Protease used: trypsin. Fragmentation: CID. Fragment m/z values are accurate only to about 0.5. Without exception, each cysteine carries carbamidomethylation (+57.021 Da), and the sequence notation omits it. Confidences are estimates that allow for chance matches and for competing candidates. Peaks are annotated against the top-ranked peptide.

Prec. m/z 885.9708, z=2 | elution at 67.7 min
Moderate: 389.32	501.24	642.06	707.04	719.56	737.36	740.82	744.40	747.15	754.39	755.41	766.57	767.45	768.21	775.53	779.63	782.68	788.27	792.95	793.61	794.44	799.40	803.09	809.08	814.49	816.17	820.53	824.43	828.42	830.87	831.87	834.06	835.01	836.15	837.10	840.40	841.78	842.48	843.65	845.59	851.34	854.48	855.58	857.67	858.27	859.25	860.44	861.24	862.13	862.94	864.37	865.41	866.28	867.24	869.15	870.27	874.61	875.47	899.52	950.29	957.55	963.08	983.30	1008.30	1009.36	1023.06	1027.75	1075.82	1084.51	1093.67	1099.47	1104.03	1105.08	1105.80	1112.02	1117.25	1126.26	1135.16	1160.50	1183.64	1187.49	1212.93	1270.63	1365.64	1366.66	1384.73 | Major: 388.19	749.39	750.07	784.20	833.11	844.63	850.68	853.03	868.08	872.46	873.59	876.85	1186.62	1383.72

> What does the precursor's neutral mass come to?
M = (m/z − 1.00728) × 2 = 1769.927 Da.

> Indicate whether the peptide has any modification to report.
The answer is no.

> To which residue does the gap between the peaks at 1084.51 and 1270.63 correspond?
The interval measures 186.12 and matches tryptophan (W), residue mass 186.08.

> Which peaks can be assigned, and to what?
388.19,y4
389.32,y4 isotope
501.24,y5
744.40,y7
749.39,y14^2
792.95,y15^2
872.46,y8
876.85,precursor-H2O^2
899.52,b9
1084.51,b11
1099.47,y10
1186.62,y11
1187.49,y11 isotope
1270.63,b12
1365.64,b13-H2O
1366.66,b13-NH3
1383.72,b13
1384.73,b13 isotope

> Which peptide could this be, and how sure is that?
VSSPTISNIQGWLPGSK
Probability correct: 99%
Alternatives: none close